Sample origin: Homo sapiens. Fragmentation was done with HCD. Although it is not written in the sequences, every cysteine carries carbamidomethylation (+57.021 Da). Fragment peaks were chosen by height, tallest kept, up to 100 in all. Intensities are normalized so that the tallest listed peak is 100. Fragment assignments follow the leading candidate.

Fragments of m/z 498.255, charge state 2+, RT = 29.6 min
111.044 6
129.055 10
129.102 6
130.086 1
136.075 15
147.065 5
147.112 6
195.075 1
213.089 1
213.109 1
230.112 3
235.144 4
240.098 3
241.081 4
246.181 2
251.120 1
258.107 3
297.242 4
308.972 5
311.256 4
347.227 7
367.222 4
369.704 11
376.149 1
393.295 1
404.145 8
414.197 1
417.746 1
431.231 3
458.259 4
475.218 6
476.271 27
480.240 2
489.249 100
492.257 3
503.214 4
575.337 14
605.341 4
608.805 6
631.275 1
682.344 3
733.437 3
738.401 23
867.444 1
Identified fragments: 147.112 (y1 +K), 246.181 (y2 +V), 347.227 (y3 +T), 476.271 (y4 +Q[+0.9840]), 575.337 (y5 +V), 738.401 (y6 +Y), 369.704 (y6^2+), 867.444 (y7 +E), 258.107 (b2 +QE), 129.102 (y1-H2O), 130.086 (y1-NH3), 458.259 (y4-H2O), 240.098 (b2-H2O), 241.081 (b2-NH3), 404.145 (b3-NH3), 503.214 (b4-NH3), 631.275 (b5-H2O), 230.112 (a2), 489.249 (precursor-H2O^2+), 136.075 (imm. Y)
Possible peptides:
#1 QEYVQ[+0.9840]TVK [99%]
Share of listed intensity explained: 75%; Cleavages seen: 7 of 7; Protein match: Annexin A1 (ANXA1, P04083); Organism: Homo sapiens; Observed mass: 994.495 Da; Order taken from the database: none